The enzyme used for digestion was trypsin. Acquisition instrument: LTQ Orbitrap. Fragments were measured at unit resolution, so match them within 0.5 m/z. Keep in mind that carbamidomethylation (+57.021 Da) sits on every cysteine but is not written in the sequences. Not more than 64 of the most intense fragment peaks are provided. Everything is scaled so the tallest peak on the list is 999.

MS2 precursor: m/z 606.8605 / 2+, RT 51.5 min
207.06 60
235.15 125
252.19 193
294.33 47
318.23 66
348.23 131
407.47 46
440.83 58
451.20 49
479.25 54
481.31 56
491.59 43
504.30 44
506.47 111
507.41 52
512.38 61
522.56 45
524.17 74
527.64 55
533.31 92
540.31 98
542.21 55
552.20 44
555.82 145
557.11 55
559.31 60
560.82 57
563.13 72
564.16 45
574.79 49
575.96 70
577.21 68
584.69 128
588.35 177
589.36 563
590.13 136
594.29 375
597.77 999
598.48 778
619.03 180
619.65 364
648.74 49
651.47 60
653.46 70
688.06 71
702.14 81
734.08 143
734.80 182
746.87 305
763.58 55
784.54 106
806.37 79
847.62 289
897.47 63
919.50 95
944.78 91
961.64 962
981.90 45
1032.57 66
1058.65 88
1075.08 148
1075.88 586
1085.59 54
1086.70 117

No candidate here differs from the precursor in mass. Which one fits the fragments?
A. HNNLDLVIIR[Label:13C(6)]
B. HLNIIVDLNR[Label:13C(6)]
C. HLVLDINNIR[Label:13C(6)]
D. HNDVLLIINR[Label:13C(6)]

Select A (HNNLDLVIIR[Label:13C(6)]). Matched b and y ions: 15 for A, 3 for B, 7 for C and 5 for D.

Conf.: firm
Identified fragments: b2-NH3 at 235.15, b2 at 252.19, y2 at 294.33, b3-H2O at 348.23, y3 at 407.47, a4 at 451.20, b4 at 479.25, y4 at 506.47, b5 at 594.29, parent-H2O++ at 597.77, y5 at 619.65, b7 at 806.37, y7 at 847.62, b8 at 919.50, y8 at 961.64, b9 at 1032.57, y9-NH3 at 1058.65, y9 at 1075.88